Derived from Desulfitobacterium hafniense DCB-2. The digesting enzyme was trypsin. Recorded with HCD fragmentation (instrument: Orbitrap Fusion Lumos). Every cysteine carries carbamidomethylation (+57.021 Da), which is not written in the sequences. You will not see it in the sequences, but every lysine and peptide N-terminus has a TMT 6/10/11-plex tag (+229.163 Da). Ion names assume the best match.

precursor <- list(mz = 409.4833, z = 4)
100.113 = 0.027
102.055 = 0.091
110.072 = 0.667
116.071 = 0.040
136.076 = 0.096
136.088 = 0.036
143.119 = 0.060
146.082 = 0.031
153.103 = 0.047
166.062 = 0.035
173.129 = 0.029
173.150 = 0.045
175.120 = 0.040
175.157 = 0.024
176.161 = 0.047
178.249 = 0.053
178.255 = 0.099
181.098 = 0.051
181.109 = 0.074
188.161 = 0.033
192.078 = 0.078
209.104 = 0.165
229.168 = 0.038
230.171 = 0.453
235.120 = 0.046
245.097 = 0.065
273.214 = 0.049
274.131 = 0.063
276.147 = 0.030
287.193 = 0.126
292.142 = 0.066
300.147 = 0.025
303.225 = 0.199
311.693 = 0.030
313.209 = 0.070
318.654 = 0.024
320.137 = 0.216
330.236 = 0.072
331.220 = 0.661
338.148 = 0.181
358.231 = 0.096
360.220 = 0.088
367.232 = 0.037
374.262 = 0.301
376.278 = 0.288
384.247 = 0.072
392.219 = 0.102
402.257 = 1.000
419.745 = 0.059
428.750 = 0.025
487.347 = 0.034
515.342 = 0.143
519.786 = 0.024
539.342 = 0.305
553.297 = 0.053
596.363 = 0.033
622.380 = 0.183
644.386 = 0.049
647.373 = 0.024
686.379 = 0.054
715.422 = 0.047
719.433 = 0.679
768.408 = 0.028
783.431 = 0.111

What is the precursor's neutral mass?
First m/z − 1.00728, then × 4: 1633.904 Da.

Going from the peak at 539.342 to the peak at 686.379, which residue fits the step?
Difference 147.037, in line with methionine (M) with oxidation (residue mass 147.035).

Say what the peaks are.
| m/z | ion |
|---|---|
| 376.278 | y(1) +K |
| 539.342 | y(2) +Y |
| 686.379 | y(3) +M(+15.99) |
| 783.431 | y(4) +P |
| 392.219 | y(4)++ |
| 331.220 | b(1) +T |
| 402.257 | b(2) +A |
| 515.342 | b(3) +L |
| 644.386 | b(4) +E |
| 715.422 | b(5) +A |
| 622.380 | y(3)-CH4SO |
| 719.433 | y(4)-CH4SO |
| 360.220 | y(4)-CH4SO++ |
| 384.247 | b(2)-H2O |
| 303.225 | a(1) |
| 374.262 | a(2) |
| 487.347 | a(3) |
| 181.109 | internal-AH-CO |
| 209.104 | internal-AH |
| 235.120 | internal-HP |
| 245.097 | internal-PM(+15.99) |
| 320.137 | internal-EAH-H2O |
| 338.148 | internal-EAH |
| 102.055 | immonium E |
| 110.072 | immonium H |
| 136.076 | immonium Y |
| 230.171 | tag ion |

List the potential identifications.
TALEAHPM(+15.99)YK - confident, 99%